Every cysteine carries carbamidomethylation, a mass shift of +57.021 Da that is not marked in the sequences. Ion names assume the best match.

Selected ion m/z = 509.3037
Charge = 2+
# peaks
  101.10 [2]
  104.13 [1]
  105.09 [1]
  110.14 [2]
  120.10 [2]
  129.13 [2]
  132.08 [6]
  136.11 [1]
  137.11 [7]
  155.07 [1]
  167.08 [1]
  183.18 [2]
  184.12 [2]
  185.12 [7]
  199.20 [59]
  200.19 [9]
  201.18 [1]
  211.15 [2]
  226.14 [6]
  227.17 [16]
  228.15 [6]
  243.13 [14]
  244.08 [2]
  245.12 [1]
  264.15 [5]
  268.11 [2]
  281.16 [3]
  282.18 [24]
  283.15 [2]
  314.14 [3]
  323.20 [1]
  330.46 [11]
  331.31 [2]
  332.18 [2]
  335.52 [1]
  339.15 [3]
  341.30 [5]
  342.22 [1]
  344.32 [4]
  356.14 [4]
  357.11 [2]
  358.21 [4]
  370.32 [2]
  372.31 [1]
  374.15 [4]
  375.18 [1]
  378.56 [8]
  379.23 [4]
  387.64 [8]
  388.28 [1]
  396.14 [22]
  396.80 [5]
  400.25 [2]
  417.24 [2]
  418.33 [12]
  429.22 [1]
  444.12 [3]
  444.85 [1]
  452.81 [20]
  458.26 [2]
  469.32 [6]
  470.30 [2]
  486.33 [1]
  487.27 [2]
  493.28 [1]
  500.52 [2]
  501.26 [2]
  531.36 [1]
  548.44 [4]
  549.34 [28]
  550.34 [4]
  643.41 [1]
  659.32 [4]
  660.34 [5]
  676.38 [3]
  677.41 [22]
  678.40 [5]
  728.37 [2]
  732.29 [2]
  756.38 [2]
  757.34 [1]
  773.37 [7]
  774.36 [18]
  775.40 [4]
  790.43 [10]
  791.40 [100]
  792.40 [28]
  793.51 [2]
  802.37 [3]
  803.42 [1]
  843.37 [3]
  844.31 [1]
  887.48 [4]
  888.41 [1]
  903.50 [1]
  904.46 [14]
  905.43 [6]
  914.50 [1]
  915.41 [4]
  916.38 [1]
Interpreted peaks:
185.12 → y1
282.18 → y2
418.33 → y3
549.34 → y4
677.41 → y5
339.15 → y5 2+
791.40 → y6
396.14 → y6 2+
904.46 → y7
452.81 → y7 2+
227.17 → b2
341.30 → b3
469.32 → b4
264.15 → y2-H2O
660.34 → y5-NH3
774.36 → y6-NH3
887.48 → y7-NH3
199.20 → a2
470.30 → b4 iso1
550.34 → y4 iso1
678.40 → y5 iso1
775.40 → y6-NH3 iso1
792.40 → y6 iso1
888.41 → y7-NH3 iso1
905.43 → y7 iso1
Peptide: IINQMK[+8.0142]PR[+10.0083] 99%
Precursor mass error: +0.8 ppm

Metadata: Organism(s): Homo sapiens. Note that the instrument was Orbitrap Fusion. Low-resolution MS/MS; allow 0.5 m/z on fragment masses.